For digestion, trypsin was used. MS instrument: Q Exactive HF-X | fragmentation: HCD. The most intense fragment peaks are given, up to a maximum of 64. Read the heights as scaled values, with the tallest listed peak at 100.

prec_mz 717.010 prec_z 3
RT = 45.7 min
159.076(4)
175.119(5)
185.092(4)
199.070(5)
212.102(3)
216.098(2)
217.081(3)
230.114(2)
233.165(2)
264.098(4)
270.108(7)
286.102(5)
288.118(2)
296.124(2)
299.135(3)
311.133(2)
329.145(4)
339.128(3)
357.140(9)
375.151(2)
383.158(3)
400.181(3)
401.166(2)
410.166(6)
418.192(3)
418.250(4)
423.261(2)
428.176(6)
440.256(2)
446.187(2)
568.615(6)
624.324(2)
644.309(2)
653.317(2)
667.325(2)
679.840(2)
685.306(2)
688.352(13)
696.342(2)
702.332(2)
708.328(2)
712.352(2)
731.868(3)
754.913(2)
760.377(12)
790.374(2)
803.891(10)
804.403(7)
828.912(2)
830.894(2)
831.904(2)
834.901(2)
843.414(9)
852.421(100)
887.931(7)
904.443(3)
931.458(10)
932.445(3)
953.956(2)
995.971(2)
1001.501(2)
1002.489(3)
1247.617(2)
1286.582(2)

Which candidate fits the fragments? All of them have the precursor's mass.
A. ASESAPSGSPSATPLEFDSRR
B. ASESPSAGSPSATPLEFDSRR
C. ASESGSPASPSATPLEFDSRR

Option: A; peptide: ASESAPSGSPSATPLEFDSRR. The counts of b and y ions that match are 14 for A, 11 for B and 10 for C.

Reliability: almost certain, 99%
Peak identities: 175.119 y1, 418.250 y3, 688.352 y12^2, 731.868 y13^2, 760.377 y14^2, 803.891 y15^2, 852.421 y16^2, 887.931 y17^2, 931.458 y18^2, 995.971 y19^2, 159.076 b2, 288.118 b3, 375.151 b4, 446.187 b5, 1002.489 y8-NH3, 679.840 y12-NH3^2, 843.414 y16-H2O^2, 270.108 b3-H2O, 357.140 b4-H2O, 428.176 b5-H2O, 418.192 a5, 185.092 int PS, 199.070 int SE-H2O, 217.081 int SE, 329.145 int PSGS